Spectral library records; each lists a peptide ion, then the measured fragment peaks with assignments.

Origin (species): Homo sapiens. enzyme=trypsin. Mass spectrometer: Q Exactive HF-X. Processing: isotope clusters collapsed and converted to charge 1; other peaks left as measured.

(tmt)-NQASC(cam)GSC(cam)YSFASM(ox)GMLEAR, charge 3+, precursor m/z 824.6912
110.071: 7
120.081: 38 [F immonium]
133.043: 37 [C(cam) immonium]
136.076: 91 [Y immonium]
155.126: 9
156.123: 9
158.093: 9 [y1-NH3]
158.136: 8
173.150: 10
175.119: 40 [y1]
176.160: 9
207.113: 10
230.171: 100 [intact tag]
246.157: 40 [y2]
274.188: 41
287.082: 9
296.107: 7
344.214: 11 [b1]
345.198: 11
375.200: 13 [y3]
376.277: 23
393.124: 11
472.273: 24 [b2]
485.257: 12
488.284: 12 [y4]
507.317: 7
543.310: 47 [b3]
559.331: 21
612.333: 12 [b4-H2O]
630.342: 38 [b4]
672.415: 12
676.346: 27 [y6]
681.353: 11
685.373: 9
756.385: 22
759.383: 10 [y7-CH4SO]
762.378: 7 [a5]
790.374: 17 [b5]
846.416: 18 [y8-CH4SO]
847.403: 21 [b6]
906.433: 8 [a7]
910.414: 8 [y8]
916.416: 11 [b7-H2O]
917.457: 25 [y9-CH4SO]
934.428: 24 [b7]
976.554: 7
977.557: 14
1003.448: 12
1064.522: 15 [y10-CH4SO]
1066.459: 7 [a8]
1077.629: 8
1094.455: 12 [b8]
1130.753: 9
1151.553: 19 [y11-CH4SO]
1172.797: 7
1245.780: 15
1576.882: 10
1594.878: 10
1648.967: 36
1723.927: 7
2187.375: 7
2252.173: 7
2408.292: 17
3076.755: 8
Assignment confidence: near certain, 98%